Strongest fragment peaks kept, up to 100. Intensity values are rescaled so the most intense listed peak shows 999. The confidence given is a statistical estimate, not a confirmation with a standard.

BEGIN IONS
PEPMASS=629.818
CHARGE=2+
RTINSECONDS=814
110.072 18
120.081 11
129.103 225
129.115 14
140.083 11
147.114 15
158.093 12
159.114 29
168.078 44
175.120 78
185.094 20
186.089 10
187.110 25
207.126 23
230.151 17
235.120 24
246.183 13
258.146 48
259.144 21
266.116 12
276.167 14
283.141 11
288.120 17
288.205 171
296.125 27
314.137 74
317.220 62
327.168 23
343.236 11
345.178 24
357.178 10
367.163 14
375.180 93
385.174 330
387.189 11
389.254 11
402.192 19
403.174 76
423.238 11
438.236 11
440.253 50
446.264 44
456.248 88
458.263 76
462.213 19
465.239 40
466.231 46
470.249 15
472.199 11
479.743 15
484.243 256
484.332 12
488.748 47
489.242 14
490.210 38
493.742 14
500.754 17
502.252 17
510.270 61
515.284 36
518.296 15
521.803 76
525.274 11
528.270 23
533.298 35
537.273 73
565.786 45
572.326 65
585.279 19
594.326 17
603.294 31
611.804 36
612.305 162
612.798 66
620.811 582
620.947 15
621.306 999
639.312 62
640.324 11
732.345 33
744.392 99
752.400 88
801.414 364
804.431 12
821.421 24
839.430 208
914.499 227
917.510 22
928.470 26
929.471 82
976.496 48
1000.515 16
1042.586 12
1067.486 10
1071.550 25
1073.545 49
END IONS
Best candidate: QGPHSLESFTR
Posterior probability: 0.99
Mods: none | Explained intensity: 47% | Protein match: 3-hydroxyacyl-CoA dehydrogenase type-2 (DEACI_1945, A0A8S0WY48)
Matched peaks:
  110.072 immonium H
  120.081 immonium F
  129.115 immonium R
  158.093 a2
  168.078 b2-18
  175.120 y1
  186.089 b2
  207.126 internal PH-28
  235.120 internal PH
  259.144 y2-17
  266.116 b3-17
  276.167 y2
  283.141 b3
  375.180 b7^2
  402.192 b4-18
  403.174 b4-17
  423.238 y3
  479.743 y8-18^2
  488.748 y8^2
  490.210 b5-17
  510.270 y4
  528.270 y9-18^2
  537.273 y9^2
  565.786 y10^2
  603.294 b6-17
  620.811 precursor-18^2
  621.306 precursor-17^2
  639.312 y5
  732.345 b7-17
  752.400 y6
  821.421 y7-18
  839.430 y7
  976.496 y8
  1067.486 b10-17
  1073.545 y9
Likely interfering peptide: DTKLGPEEITR/2 at m/z 629.84, with b3 345.178, y3 389.254, b4 458.263, b5 515.284, y4 518.296, y6 744.392, y7 801.414, y8 914.499

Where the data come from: Source species: Acididesulfobacillus acetoxydans. The sample: strain: DSM 29876; material: cells; medium: anoxic basal medium with glycerol and yeast extract; time: mid-exponential phase; treatment: nitrate as electron acceptor (20 mM nitrate). enzyme=trypsin. Instrument and fragmentation method: Orbitrap Exploris 480, HCD.